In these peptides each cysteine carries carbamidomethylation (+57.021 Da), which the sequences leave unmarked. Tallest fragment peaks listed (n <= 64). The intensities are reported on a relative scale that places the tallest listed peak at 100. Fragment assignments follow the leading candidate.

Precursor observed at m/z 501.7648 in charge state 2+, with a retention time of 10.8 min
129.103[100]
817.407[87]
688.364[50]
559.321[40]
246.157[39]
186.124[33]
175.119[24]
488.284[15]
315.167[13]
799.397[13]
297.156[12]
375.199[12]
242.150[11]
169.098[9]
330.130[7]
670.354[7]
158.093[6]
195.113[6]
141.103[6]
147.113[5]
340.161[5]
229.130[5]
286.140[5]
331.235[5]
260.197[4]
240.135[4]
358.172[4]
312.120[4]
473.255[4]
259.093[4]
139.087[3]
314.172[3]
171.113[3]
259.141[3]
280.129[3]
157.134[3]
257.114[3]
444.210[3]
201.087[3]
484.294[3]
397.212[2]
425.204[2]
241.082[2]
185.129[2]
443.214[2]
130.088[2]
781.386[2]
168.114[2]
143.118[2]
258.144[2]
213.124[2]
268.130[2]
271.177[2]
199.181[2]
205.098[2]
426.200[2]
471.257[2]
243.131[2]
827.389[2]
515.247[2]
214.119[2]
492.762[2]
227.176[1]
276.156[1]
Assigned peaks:
817.41 → y7
688.36 → y6
559.32 → y5
246.16 → y2
186.12 → b2
175.12 → y1
488.28 → y4
315.17 → b3
799.40 → y7-H2O
297.16 → b3-H2O
375.20 → y3
169.10 → b2-NH3
330.13 → EEA internal
670.35 → y6-H2O
158.09 → y1-NH3
229.13 → y2-NH3
240.14 → KE-H2O internal
358.17 → y3-NH3
312.12 → EEA-H2O internal
473.26 → y8 2+
259.09 → EE internal
314.17 → EAI internal
157.13 → AI-CO internal
444.21 → b4
201.09 → EA internal
241.08 → EE-H2O internal
185.13 → AI internal
443.21 → EEAI internal
168.11 → b2-H2O
258.14 → KE internal
426.20 → b4-H2O
471.26 → y4-NH3
515.25 → b5
492.76 → p-H2O 2+
Peptide candidates:
1) GKEEAIEAR (0.99)
Elemental formula: C41H71N13O16; Monoisotopic mass: 1001.5142 Da; Precursor mass error: +0.9 ppm; Cleavages seen: 8 of 8; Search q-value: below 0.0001; Precursor neutral mass: 1001.515 Da; Stretches of unproven order: none

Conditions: The specimen is from Moorella thermoacetica ATCC 39073. The sample: strain: ATCC 39073. The protease here was trypsin. The measurements used Orbitrap Fusion Lumos as the mass spectrometer and HCD for fragmentation.